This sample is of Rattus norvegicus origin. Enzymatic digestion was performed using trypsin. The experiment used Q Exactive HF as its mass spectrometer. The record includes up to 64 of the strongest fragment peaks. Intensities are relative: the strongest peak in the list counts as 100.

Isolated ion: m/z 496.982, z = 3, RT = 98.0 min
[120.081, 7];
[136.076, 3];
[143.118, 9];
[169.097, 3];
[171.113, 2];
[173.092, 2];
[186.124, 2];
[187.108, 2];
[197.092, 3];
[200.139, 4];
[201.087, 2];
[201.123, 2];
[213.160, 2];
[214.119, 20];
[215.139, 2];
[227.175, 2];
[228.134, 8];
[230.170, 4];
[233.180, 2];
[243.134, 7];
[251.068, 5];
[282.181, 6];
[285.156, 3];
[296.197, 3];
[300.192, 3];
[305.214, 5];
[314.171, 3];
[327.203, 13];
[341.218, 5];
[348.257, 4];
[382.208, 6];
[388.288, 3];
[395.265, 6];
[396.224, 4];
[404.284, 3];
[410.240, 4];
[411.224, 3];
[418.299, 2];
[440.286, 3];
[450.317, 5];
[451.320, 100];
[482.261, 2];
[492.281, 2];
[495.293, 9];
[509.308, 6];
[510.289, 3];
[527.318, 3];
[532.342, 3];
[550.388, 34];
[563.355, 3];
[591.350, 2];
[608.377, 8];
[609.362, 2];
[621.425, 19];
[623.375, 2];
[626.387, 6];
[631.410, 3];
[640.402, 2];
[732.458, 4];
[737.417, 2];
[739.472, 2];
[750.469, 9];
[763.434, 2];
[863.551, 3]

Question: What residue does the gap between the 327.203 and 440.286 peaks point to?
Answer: Spacing 113.083 -> leucine or isoleucine (L/I), residue mass 113.084.

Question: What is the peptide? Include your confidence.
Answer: VNLLSVLEAVK(+304.21)
ID confidence: very high

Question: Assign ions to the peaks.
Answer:
y1	451.320
y2	550.388
y3	621.425
y4	750.469
y5	863.551
b2	214.119
b3	327.203
b4	440.286
b5	527.318
b6	626.387
b7	739.472
y4-18	732.458
b2-17	197.092
b5-18	509.308
b5-17	510.289
b6-18	608.377
b6-17	609.362
a2	186.124
internal AV-28	143.118
internal SV-18	169.097
internal AV	171.113
internal EA-28	173.092
internal SV	187.108
internal NL-28	200.139
internal EA	201.087
internal LS	201.123
internal VL	213.160
internal LE-28	215.139
internal LL	227.175
internal NL	228.134
internal LE	243.134
internal LSV-18	282.181
internal LSV	300.192
internal LEA	314.171
internal NLL	341.218
whole tag	305.214

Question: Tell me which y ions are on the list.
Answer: y1, y2, y3, y4 and y5.

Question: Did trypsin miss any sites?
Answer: It has none.

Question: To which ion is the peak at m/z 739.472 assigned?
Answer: The m/z 739.472 peak is b7, meaning the first 7 residues (VNLLSVL), charge 1+.

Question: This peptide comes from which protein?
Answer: Peroxiredoxin-like 2A (Prxl2a, Q6AXX6), residues 207 to 217; it is shared, with other genes numbering 1.